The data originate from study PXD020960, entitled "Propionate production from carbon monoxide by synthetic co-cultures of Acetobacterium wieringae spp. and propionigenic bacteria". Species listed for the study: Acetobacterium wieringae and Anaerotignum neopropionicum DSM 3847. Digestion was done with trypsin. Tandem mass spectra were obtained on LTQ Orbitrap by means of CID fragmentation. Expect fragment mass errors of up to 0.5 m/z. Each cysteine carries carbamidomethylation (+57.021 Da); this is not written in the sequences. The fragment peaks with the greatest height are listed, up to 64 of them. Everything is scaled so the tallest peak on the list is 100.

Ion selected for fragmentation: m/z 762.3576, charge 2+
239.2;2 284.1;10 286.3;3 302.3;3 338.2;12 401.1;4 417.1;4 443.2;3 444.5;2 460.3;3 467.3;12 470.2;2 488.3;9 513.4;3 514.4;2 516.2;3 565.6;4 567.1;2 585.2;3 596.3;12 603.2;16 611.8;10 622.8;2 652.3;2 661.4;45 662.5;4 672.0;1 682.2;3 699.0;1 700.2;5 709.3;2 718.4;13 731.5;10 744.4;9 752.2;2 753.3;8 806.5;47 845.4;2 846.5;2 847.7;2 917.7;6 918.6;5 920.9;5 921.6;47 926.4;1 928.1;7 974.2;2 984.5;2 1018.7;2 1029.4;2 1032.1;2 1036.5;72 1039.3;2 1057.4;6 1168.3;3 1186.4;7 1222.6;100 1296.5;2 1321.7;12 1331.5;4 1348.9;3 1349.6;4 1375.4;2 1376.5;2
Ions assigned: 1222.6 y9, 1036.5 y8, 806.5 y6, 921.6 y7, 661.4 y10^2+, 603.2 b5, 718.4 b6, 1321.7 y10, 467.3 y3, 596.3 y4, 338.2 y2, 284.1 b3-H2O, 611.8 y9^2+, 488.3 b4, 753.3 parent-H2O^2+, 1186.4 b10, 1057.4 b9, 1349.6 b11, 585.2 b5-H2O, 460.3 a4, 302.3 b3, 709.3 y5
Shortlist:
* TTVWDDPIEEYR | 99%
PTMs: none; Calculated mass: 1522.6940 Da; Precursor mass error: +4.4 ppm; Bonds covered: 10 of 11; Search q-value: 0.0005; Order not fixed by the main ion series: none